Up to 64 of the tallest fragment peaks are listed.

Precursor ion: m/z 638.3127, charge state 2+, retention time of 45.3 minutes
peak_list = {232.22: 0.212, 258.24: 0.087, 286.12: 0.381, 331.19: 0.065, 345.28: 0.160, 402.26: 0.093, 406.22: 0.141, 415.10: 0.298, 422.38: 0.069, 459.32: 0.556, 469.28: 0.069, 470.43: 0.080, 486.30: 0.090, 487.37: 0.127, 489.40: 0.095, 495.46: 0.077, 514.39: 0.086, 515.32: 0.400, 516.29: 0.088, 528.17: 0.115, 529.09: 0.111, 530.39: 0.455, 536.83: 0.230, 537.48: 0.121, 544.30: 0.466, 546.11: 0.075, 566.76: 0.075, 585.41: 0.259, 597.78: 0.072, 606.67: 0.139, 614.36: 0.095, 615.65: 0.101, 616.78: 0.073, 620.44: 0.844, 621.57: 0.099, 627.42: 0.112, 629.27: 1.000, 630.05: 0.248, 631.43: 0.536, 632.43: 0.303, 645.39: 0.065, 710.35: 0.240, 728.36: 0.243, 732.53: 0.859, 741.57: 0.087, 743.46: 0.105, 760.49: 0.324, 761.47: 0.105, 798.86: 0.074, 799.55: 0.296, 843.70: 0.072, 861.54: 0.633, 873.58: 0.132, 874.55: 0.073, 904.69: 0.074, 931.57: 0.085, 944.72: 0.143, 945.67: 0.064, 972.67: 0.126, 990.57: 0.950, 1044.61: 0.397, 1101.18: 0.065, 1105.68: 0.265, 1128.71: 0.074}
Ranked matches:
1) [+57.0215]-IDEETTANIGR 0.90
Elemental formula: C51H86N16O22
Monoisotopic mass: 1274.6103 Da
Share of listed intensity explained: 54%
Bonds covered: 9 of 10
Protein match: Uncharacterized protein YqjE (yqjE, P54542)
Residues the ladder does not order: G10-R11
Fragment matches: y2 at 232.22 | a2 at 258.24 | b2 at 286.12 | y3 at 345.28 | y8-H2O^2 at 422.38 | y4 at 459.32 | y5 at 530.39 | b4 at 544.30 | y6-NH3 at 614.36 | b5-H2O at 627.42 | prec-H2O^2 at 629.27 | y6 at 631.43 | b5 at 645.39 | b6-H2O at 728.36 | y7 at 732.53 | y8 at 861.54 | b8 at 931.57 | y9 at 990.57 | b9 at 1044.61 | y10 at 1105.68

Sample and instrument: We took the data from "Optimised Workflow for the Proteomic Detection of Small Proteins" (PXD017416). The biological material was derived from Bacillus subtilis subsp. subtilis str. 168. Recorded for this sample: strain: 168 trp+; material: cells; extract: trypsin digest; method: LTQ Orbitrap Elite, CID. The digesting enzyme was trypsin. The fragmentation method was CID. Fragment tolerance: 0.5 m/z.